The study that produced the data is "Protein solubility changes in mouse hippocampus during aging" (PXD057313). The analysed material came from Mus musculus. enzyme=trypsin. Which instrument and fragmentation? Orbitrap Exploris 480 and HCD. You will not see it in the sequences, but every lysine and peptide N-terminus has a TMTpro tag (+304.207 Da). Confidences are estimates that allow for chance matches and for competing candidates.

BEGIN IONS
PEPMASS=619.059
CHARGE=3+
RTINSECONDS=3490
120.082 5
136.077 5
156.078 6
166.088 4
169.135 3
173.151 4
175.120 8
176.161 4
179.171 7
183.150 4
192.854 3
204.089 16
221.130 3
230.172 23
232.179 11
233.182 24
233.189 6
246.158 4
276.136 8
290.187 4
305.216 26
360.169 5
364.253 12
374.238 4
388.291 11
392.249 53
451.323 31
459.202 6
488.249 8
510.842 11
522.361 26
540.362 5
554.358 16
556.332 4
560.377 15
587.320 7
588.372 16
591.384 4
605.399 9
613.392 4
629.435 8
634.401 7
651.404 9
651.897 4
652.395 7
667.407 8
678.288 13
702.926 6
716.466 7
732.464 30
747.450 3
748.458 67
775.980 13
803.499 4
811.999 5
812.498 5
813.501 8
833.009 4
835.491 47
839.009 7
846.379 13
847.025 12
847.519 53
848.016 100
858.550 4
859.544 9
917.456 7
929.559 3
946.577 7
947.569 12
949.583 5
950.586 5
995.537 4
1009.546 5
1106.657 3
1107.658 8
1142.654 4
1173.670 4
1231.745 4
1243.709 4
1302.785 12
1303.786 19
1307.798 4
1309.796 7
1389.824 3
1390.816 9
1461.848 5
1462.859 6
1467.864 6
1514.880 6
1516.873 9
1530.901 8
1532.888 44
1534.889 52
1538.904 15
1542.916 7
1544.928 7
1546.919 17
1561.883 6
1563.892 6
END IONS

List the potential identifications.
{"SPVKSPEAK": "99%"}

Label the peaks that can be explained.
451.32,y1
522.36,y2
651.40,y3
748.46,y4
835.49,y5
634.40,y6(2+)
732.46,y8(2+)
392.25,b1
588.37,b3
510.84,b4(2+)
554.36,b5(2+)
667.41,b7(2+)
702.93,b8(2+)
364.25,a1
560.38,a3
629.44,int PVK
716.47,int PVKS
305.22,intact tag

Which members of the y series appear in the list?
y1, y2, y3, y4, y5, y6 and y8.

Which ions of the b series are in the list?
b1, b3, b4, b5, b7 and b8.